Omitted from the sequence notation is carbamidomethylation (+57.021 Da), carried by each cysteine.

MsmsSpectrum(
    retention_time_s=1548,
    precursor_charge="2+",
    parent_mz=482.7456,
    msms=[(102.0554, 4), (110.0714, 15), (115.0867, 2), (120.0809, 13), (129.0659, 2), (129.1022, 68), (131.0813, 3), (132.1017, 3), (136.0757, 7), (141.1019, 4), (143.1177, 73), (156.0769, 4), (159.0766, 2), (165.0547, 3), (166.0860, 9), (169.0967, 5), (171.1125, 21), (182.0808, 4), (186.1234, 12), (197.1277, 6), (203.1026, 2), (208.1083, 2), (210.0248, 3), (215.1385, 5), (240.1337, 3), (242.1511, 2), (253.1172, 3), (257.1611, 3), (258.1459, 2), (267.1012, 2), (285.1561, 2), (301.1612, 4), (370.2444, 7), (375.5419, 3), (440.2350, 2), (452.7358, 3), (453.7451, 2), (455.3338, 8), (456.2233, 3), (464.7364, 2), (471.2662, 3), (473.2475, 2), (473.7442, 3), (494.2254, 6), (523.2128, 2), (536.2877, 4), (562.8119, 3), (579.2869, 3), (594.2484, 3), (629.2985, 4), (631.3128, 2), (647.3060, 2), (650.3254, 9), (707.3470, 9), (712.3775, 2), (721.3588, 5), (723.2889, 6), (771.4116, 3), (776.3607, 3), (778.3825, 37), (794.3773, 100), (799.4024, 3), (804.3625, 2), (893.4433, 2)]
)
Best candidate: AVSGRPGSSF
Confidence in the match: almost certain
Also possible: none found
Modified residues: none
Formula: C41H65N13O14
Error: -0.8 ppm
Explained intensity: 50%
Protein match: Disks large-associated protein 3 (DLGAP3, O95886)
Species: Homo sapiens
Observed mass: 963.477 Da
Specificity: one end was not made by the enzyme
Peak assignments: 166.0860 y1 | 253.1172 y2 | 494.2254 y5 | 650.3254 y6 | 707.3470 y7 | 794.3773 y8 | 893.4433 y9 | 171.1125 b2 | 258.1459 b3 | 471.2662 b5 | 712.3775 b8 | 799.4024 b9 | 776.3607 y8-H2O | 240.1337 b3-H2O | 143.1177 a2 | 771.4116 a9 | 473.7442 p-H2O^2 | 301.1612 int SGR | 120.0809 immonium F

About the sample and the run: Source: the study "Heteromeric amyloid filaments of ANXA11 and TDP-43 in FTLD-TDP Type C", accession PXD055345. Sample origin: Homo sapiens. Recorded for this sample: material: prefrontal cortex, sarkosyl-insoluble filament extract; clinical group: FTLD-TDP type C; extract: sarkosyl-insoluble, chymotrypsin digest; fraction: 2. The digestion used chymotrypsin. Instrument used: Q Exactive Plus. Fragmentation used: HCD.